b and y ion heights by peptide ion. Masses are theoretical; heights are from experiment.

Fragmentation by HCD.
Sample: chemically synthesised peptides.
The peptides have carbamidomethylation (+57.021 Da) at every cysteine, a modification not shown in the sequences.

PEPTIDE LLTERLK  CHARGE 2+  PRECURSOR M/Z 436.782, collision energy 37
147.113 60 y1
227.175 70 b2
260.197 40 y2
323.698 30 y5++
380.240 30 y6++
416.298 110 y3
545.341 120 y4
613.367 50 b5
646.388 999 y5
759.472 340 y6

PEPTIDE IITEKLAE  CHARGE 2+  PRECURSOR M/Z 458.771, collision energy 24
148.060 40 y1
219.098 20 y2
227.175 310 b2
328.223 20 b3
345.687 20 y6++
402.229 20 y7++
460.277 40 y4
585.361 10 b5
589.319 50 y5
690.367 999 y6
698.445 10 b6
769.482 30 b7
803.451 110 y7

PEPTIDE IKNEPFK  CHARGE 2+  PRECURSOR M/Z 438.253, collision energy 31
147.113 250 y1
242.186 80 b2
243.140 30 b4++
294.181 110 y2
356.229 30 b3
381.711 330 y6++
391.234 829 y3
485.272 30 b4
520.277 90 y4
634.320 999 y5
762.414 839 y6

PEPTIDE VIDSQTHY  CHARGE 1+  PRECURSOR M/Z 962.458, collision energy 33
319.140 999 y2
328.187 100 b3
420.188 380 y3
635.278 330 y5
750.305 260 y6
781.384 320 b7

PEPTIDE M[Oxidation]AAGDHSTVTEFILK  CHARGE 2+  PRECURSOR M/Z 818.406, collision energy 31
147.113 669 y1
219.080 370 b2
260.197 999 y2
290.117 220 b3
347.138 40 b4
373.281 240 y3
394.156 40 b8++
443.690 50 b9++
462.165 130 b5
494.214 90 b10++
520.349 250 y4
558.735 440 b11++
587.827 160 y10++
599.224 170 b6
632.269 260 b12++
645.340 60 y11++
649.392 80 y5
673.851 130 y12++
686.256 90 b7
709.370 360 y13++
744.888 180 y14++
750.440 170 y6
787.304 100 b8
849.508 140 y7
886.372 170 b9
950.556 240 y8
987.420 70 b10
1037.588 380 y9
1116.463 519 b11
1174.647 290 y10
1263.531 609 b12
1289.674 110 y11
1346.695 160 y12
1376.615 380 b13
1417.732 90 y13
1488.769 40 y14
1489.699 100 b14